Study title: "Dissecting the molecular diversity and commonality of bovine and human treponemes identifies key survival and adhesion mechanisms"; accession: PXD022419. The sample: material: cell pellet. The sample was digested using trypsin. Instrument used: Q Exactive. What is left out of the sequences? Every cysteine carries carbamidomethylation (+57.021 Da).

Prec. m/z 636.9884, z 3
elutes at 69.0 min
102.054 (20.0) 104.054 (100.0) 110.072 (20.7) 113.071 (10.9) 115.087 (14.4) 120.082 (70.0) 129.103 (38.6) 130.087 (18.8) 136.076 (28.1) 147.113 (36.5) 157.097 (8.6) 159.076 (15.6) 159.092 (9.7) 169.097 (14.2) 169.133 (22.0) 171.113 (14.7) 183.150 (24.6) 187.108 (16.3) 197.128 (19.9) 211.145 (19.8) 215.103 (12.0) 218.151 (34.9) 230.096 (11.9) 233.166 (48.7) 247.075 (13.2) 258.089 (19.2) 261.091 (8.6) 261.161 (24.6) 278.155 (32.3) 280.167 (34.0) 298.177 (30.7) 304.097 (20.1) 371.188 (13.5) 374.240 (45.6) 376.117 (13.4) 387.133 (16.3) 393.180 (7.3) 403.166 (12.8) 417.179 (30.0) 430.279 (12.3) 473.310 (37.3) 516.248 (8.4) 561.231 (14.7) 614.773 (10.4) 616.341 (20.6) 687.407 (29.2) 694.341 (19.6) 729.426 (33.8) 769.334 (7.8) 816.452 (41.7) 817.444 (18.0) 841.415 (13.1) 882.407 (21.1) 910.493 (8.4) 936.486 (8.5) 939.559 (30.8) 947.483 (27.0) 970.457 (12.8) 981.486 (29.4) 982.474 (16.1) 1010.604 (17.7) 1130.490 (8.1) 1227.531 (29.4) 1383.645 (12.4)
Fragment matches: 147.113: y1, 278.155: y2, 393.180: y3, 694.341: y6, 841.415: y7, 970.457: y8, 1130.490: y9, 1227.531: y10, 159.076: b2, 129.103: y1-H2O, 130.087: y1-NH3, 280.167: int PVT-H2O, 298.177: int PVT, 387.133: int PCE, 102.054: immonium E, 104.054: immonium M, 120.082: immonium F
Candidate sequences:
1. TGLPVTLPCEFSTLDMK (prob. 99%)
Modifications: only the fixed ones
Molecular formula: C84H137N19O27S2
Error: +3.2 ppm
Backbone bonds with an ion: 9 of 16
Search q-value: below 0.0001
Precursor neutral mass: 1907.943 Da
Stretches of unproven order: T1-G2, L3-L7, S12-L14
Another precursor seems to contribute: LGMDVVLAHPEGYNVMEDVVGVAK/4 at m/z 636.32, with 171.113: b2, 218.151: y2, 374.240: y4, 417.179: b4, 473.310: y5, 516.248: b5, 687.407: y7, 816.452: y8, 947.483: y9